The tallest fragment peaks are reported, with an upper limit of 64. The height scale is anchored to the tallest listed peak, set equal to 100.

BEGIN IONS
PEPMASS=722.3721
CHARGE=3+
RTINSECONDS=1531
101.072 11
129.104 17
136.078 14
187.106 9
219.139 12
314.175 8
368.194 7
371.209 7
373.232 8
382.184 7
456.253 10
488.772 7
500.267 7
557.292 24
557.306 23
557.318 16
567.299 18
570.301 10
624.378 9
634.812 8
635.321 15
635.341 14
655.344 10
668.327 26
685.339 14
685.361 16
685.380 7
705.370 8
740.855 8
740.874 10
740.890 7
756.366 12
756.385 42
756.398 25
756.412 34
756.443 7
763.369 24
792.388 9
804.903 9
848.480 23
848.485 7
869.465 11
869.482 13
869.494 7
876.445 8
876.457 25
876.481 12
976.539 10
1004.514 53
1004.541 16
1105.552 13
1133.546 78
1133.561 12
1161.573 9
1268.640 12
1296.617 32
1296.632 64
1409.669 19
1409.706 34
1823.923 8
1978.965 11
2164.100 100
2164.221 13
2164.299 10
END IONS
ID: [Acetyl]-ADLHRQLQEYLAQGKAGGPA
Match probability: 99%
Elemental formula: C94H149N29O30; Calculated mass: 2164.1025 Da; Precursor mass error: -3.7 ppm; Intensity explained: 38%; Bonds covered: 11 of 19; Protein match: Vesicle transport protein SFT2C (SFT2D3, Q587I9); Residues: 2-21; Species: Homo sapiens; Measured neutral mass: 2164.094 Da; Stretches of unproven order: A1-L3, H4-R5, G14-G18, P19-A20
What each peak is:
y2: 187.106
y7: 557.306
y8: 685.361
y9: 756.398
y10: 869.482
y12: 1161.573
y17: 1823.923
b5: 635.321
b6: 763.369
b7: 876.457
b8: 1004.514
b9: 1133.561
b9^2: 567.299
b10: 1296.632
b11: 1409.706
b11^2: 705.370
b12^2: 740.874
b13^2: 804.903
b18: 1978.965
y8-NH3: 668.327
a3: 314.175
immonium Y: 136.078

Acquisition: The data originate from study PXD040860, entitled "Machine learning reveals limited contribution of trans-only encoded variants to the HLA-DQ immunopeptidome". The biological material was derived from Homo sapiens. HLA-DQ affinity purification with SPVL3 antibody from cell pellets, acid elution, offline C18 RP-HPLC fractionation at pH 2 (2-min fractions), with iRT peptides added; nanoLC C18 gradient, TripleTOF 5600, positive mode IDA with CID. Recorded for this sample: run type: fraction series; strain: IHW09084; material: HLA-homozygous B lymphoblastoid cells; medium: RPMI with 15% fetal bovine serum and sodium pyruvate; extract: HLA-DQ-bound peptides (SPVL3 antibody affinity eluate); fraction: RP-HPLC fraction 23. Was there a digestion step? No, the peptides were measured without protease treatment. Spectrometer: TripleTOF 5600.